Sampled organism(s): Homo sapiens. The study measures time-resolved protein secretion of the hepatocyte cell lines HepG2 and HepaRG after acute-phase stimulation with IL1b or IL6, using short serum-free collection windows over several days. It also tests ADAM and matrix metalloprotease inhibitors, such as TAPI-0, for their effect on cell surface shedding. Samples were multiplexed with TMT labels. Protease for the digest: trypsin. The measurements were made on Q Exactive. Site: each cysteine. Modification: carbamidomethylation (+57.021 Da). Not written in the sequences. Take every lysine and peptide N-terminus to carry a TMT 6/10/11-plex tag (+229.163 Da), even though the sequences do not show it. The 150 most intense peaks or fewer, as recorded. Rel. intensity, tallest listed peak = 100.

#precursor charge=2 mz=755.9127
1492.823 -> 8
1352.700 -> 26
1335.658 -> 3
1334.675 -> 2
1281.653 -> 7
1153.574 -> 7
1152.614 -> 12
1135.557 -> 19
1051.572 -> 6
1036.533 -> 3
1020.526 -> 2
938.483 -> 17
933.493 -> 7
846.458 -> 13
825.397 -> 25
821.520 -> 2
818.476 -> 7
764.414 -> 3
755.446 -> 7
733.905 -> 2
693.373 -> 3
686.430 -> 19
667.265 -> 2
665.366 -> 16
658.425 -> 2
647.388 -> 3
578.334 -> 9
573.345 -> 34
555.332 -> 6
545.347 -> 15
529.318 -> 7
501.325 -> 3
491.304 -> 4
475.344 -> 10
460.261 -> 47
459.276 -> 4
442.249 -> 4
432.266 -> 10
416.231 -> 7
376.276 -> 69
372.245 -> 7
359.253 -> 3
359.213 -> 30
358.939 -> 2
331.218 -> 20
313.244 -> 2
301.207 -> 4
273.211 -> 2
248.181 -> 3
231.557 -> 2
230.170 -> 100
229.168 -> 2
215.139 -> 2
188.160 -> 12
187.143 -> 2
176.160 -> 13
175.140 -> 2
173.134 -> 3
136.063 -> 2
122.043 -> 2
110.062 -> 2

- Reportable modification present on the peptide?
  Modifications to report: none.

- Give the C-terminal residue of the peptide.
  Lysine, i.e. K.

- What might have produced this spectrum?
  ETILCSSDK - 99%

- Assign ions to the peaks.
  * 187.143 = int. TI-28
* 215.139 = int. TI
* 230.170 = whole tag
* 331.218 = a1
* 359.213 = b1
* 359.253 = y1-17
* 376.276 = y1
* 432.266 = a2
* 442.249 = b2-18
* 460.261 = b2
* 491.304 = y2
* 545.347 = a3
* 555.332 = b3-18
* 573.345 = b3
* 578.334 = y3
* 665.366 = y4
* 686.430 = b4
* 825.397 = y5
* 846.458 = b5
* 933.493 = b6
* 938.483 = y6
* 1020.526 = b7
* 1051.572 = y7
* 1135.557 = b8
* 1152.614 = y8